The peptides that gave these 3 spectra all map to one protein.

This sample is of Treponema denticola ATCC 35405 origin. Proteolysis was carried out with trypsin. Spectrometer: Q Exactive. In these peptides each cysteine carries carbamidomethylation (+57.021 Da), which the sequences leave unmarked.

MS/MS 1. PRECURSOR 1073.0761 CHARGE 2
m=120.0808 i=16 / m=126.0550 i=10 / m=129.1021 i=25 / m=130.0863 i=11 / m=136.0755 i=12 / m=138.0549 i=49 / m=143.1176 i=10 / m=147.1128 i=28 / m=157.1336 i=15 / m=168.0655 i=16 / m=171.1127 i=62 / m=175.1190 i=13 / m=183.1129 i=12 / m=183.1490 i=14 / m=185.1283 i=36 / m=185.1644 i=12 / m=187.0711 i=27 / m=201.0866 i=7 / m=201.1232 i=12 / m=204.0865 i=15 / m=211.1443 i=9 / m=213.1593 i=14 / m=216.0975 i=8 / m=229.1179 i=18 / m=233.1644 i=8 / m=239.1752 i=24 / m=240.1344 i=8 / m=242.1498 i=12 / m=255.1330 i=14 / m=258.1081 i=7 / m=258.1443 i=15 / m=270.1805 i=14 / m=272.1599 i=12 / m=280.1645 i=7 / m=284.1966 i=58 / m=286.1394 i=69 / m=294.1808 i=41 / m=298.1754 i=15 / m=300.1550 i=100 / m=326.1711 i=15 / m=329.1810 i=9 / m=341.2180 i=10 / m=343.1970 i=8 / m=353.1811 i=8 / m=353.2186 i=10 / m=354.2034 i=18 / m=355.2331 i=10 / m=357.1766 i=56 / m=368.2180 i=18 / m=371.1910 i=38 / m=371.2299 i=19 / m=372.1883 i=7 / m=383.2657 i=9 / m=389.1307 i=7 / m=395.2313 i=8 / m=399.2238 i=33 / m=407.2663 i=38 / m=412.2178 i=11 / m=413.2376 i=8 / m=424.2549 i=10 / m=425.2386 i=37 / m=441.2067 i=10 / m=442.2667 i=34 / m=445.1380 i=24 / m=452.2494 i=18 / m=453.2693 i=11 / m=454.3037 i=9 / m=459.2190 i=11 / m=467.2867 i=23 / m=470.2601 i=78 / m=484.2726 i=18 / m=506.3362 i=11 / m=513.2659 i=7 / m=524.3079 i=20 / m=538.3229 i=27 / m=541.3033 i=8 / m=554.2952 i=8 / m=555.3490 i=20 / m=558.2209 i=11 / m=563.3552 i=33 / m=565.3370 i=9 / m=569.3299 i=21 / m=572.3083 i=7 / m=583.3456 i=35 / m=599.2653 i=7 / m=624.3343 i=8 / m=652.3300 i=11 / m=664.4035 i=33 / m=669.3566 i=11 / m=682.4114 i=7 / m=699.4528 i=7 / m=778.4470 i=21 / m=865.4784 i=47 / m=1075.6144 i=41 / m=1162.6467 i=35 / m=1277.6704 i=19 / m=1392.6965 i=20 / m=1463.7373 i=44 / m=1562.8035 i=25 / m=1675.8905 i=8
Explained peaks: 147.1128: y1, 294.1808: y2, 407.2663: y3, 506.3362: y4, 563.3552: y5, 664.4035: y6, 778.4470: y7, 865.4784: y8, 1075.6144: y10, 1162.6467: y11, 1277.6704: y12, 1392.6965: y13, 1463.7373: y14, 1562.8035: y15, 1675.8905: y16, 171.1127: b2, 300.1550: b3, 399.2238: b4, 470.2601: b5, 583.3456: b6, 682.4114: b7, 129.1021: y1-H2O, 130.0863: y1-NH3, 452.2494: b5-H2O, 565.3370: b6-H2O, 143.1176: a2, 272.1599: a3, 371.2299: a4, 442.2667: a5, 555.3490: a6, 157.1336: internal AL-CO, 183.1129: internal IS-H2O, 183.1490: internal PI-CO, 185.1283: internal AL, 185.1644: internal LV-CO, 187.0711: internal GE, 201.1232: internal IS, 211.1443: internal PI, 213.1593: internal LV, 216.0975: internal NT, 229.1179: internal EV, 240.1344: internal TGV-H2O, 258.1443: internal TGV, 270.1805: internal GVL, 280.1645: internal SPI-H2O, 284.1966: internal VAL, 286.1394: internal GEV, 298.1754: internal SPI, 355.2331: internal ALVA, 357.1766: internal GEVA, 372.1883: internal NTGV, 383.2657: internal VALV, 389.1307: internal ADDS, 412.2178: internal PISN, 413.2376: internal EVAL, 513.2659: internal PISNT, 120.0808: F immonium
Putative peptide: LGEVALVADDSPISNTGVLFK
Est. probability: 0.99
Other possibilities: none

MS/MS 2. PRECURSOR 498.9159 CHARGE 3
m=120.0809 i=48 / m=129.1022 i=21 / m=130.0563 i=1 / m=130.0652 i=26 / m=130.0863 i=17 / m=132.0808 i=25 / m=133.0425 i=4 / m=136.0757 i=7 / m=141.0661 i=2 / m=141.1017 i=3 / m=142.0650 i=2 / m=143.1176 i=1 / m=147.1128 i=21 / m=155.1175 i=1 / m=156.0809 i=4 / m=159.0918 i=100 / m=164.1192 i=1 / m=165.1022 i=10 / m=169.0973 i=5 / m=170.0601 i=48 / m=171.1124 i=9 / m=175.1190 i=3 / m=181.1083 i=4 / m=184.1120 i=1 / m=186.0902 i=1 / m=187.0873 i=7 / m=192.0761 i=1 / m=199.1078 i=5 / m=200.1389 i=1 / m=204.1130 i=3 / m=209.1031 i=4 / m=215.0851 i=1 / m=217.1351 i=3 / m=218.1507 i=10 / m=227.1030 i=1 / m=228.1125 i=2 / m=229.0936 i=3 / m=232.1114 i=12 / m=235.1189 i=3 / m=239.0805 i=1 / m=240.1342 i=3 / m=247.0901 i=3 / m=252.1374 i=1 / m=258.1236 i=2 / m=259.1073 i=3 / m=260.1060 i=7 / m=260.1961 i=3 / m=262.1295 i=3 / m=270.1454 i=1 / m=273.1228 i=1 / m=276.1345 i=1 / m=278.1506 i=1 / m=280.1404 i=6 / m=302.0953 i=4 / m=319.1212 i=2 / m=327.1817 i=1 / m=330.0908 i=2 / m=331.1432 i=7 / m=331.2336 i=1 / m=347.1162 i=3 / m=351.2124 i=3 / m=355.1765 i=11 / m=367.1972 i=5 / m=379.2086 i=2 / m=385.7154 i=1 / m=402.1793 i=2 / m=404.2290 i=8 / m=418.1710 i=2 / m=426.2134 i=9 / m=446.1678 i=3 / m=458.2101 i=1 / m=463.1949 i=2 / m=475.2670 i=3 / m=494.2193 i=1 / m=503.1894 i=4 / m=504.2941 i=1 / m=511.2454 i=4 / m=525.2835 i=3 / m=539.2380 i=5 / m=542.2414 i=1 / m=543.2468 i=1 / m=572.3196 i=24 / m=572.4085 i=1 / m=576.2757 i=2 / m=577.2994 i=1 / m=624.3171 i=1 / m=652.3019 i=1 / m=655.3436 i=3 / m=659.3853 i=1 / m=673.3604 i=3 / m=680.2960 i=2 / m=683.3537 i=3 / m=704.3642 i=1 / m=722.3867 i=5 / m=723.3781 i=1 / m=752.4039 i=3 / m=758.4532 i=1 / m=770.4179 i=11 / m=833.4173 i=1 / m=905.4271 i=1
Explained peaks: 147.1128: y1, 218.1507: y2, 404.2290: y3, 475.2670: y4, 572.3196: y5, 673.3604: y6, 770.4179: y7, 385.7154: y7(2+), 525.2835: y10(2+), 347.1162: b2, 129.1022: y1-H2O, 130.0863: y1-NH3, 200.1389: y2-H2O, 278.1506: y5-NH3(2+), 752.4039: y7-H2O, 319.1212: a2, 270.1454: internal TPA, 280.1404: internal AAH, 331.1432: internal CVA, 355.1765: internal PAW, 367.1972: internal PTPA, 379.2086: internal VAAH, 402.1793: internal CVAA, 426.2134: internal PAWA, 624.3171: internal PTPAWA, 133.0425: C(cam) immonium, 159.0918: W immonium
Putative peptide: WCVAAHPTPAWAK
Est. probability: 0.99
Other possibilities: none

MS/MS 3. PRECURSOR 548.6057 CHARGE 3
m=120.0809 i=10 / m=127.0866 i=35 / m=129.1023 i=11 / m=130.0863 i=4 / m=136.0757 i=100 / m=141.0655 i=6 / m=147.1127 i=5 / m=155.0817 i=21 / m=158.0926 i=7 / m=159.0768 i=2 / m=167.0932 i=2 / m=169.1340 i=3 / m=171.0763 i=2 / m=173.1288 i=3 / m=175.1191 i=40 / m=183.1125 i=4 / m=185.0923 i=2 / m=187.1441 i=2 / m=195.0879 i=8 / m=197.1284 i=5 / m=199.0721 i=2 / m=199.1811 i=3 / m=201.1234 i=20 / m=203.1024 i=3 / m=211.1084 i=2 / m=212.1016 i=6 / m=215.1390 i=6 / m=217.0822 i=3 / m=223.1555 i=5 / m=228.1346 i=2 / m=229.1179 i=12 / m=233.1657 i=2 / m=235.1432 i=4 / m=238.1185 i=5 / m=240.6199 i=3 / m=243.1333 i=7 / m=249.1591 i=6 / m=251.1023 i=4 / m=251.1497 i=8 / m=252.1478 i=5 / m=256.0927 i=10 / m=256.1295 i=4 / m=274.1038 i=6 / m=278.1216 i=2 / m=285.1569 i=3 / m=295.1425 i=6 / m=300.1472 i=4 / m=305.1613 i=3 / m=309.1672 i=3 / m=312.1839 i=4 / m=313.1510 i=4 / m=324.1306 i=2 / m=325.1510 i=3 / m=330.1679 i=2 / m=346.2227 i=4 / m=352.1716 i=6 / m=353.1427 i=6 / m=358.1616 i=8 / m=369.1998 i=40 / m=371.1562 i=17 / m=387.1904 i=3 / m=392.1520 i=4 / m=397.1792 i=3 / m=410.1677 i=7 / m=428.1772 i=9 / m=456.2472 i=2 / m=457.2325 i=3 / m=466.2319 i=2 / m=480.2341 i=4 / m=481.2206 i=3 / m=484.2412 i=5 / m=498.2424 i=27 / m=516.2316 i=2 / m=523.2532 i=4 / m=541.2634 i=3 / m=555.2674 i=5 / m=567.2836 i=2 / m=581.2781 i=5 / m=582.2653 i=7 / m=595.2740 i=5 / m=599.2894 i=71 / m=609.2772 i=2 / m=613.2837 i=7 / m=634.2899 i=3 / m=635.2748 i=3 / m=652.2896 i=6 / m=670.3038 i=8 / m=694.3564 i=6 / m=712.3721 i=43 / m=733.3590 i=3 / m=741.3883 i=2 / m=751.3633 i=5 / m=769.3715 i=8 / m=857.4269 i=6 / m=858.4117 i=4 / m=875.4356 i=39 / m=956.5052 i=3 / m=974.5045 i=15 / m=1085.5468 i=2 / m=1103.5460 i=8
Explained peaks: 175.1191: y1, 369.1998: y3, 498.2424: y4, 599.2894: y5, 300.1472: y5(2+), 712.3721: y6, 875.4356: y7, 974.5045: y8, 1103.5460: y9, 155.0817: b2, 212.1016: b3, 313.1510: b4, 428.1772: b5, 541.2634: b6, 670.3038: b7, 769.3715: b8, 158.0926: y1-NH3, 352.1716: y3-NH3, 480.2341: y4-H2O, 481.2206: y4-NH3, 240.6199: y4-H2O(2+), 581.2781: y5-H2O, 582.2653: y5-NH3, 694.3564: y6-H2O, 857.4269: y7-H2O, 858.4117: y7-NH3, 1085.5468: y9-H2O, 295.1425: b4-H2O, 410.1677: b5-H2O, 523.2532: b6-H2O, 652.2896: b7-H2O, 751.3633: b8-H2O, 127.0866: a2, 285.1569: a4, 141.0655: internal GT-H2O, 159.0768: internal GT, 167.0932: internal GH-CO, 187.1441: internal LT-CO, 195.0879: internal GH, 197.1284: internal LT-H2O, 199.0721: internal TD-H2O, 201.1234: internal DL-CO, 215.1390: internal LT, 217.0822: internal TD, 229.1179: internal DL, 238.1185: internal PGT-H2O, 243.1333: internal LE, 256.0927: internal GTD-H2O, 256.1295: internal PGT, 274.1038: internal GTD, 324.1306: internal EGH, 330.1679: internal TDL, 358.1616: internal DLE, 371.1562: internal PGTD, 387.1904: internal GTDL, 457.2325: internal DLEV, 484.2412: internal PGTDL, 613.2837: internal PGTDLE, 136.0757: Y immonium
Putative peptide: GPGTDLEVYLTEGHR
Est. probability: 0.99
Other possibilities: none

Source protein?
Aminopeptidase (TDE_2337, Q73K83).

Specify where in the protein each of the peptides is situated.
WCVAAHPTPAWAK (141-153), GPGTDLEVYLTEGHR (213-227), LGEVALVADDSPISNTGVLFK (313-333).

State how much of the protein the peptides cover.
49 of 409 residues; coverage 12%.